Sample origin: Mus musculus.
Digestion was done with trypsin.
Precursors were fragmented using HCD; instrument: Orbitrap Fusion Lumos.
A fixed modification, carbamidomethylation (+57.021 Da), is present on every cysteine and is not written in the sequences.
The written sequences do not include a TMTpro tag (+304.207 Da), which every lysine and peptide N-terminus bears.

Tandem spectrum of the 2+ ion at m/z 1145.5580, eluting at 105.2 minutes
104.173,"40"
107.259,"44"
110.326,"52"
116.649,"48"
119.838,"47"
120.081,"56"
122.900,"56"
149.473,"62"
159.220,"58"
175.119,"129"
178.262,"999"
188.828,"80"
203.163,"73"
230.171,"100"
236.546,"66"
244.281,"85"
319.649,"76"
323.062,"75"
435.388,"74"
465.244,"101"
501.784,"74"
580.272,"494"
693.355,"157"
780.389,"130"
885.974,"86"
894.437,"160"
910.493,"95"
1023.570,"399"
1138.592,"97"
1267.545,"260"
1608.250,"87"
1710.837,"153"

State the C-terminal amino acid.
Arginine, R.

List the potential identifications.
CDLSNEEDILSMFSAVR, 99%

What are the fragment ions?
immonium F = 120.081 | y1 = 175.119 | b1 = 465.244 | b2 = 580.272 | b3 = 693.355 | b4 = 780.389 | b5 = 894.437 | y9 = 1023.570 | y10 = 1138.592 | b8 = 1267.545 | y15 = 1710.837